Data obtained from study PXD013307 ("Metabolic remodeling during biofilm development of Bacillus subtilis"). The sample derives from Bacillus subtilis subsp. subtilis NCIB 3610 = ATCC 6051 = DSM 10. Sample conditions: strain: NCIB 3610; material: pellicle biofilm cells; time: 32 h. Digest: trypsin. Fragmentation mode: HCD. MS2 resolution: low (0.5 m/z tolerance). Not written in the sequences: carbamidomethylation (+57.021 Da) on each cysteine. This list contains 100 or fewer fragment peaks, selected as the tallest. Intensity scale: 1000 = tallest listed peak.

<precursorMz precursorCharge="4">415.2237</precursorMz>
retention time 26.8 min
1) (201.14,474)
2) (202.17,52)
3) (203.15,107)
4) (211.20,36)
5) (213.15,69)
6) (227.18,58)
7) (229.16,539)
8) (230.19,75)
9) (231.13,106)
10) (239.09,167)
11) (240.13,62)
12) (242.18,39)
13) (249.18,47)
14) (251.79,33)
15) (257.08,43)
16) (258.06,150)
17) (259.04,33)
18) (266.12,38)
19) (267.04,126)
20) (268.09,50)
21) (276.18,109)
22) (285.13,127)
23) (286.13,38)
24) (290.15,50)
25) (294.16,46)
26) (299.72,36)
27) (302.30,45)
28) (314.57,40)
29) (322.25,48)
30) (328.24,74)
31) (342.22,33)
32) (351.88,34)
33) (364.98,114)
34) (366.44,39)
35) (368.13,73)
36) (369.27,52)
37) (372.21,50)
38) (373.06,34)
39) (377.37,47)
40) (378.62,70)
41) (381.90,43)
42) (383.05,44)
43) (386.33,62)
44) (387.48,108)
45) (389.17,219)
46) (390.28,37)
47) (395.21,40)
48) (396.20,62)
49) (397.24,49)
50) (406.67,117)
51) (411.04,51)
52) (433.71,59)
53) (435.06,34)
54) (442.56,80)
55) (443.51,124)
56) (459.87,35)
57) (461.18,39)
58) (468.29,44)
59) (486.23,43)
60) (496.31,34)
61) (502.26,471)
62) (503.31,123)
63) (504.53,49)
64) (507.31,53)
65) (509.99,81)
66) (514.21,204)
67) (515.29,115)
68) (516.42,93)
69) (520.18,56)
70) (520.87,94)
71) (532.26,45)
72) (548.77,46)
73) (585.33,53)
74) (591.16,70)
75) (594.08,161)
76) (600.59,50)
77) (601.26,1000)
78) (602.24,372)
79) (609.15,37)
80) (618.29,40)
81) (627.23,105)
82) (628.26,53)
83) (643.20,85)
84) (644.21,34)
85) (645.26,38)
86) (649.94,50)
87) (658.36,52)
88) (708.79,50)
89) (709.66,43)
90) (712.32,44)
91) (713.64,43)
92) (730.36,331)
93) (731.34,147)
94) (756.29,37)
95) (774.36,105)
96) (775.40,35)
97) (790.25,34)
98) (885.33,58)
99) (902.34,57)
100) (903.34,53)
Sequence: LKTEFHQFITHEK
Estimated confidence: confident, 99%
Chemical formula: C77H116N20O21; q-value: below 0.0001; Organism: Bacillus subtilis
Annotated peaks: b2+ = 242.18, y2-H2O+ or y4++ = 258.06, y2+ = 276.18, y6++ = 387.48, b7++ or y7-H2O++ = 442.56, y4+ = 514.21, y9++ = 594.08, b5-H2O+ = 601.26, b5-H2O+ isotope = 602.24, y5+ = 627.23, y5+ isotope = 628.26, y6+ = 774.36, y6+ isotope = 775.40, y7+ = 902.34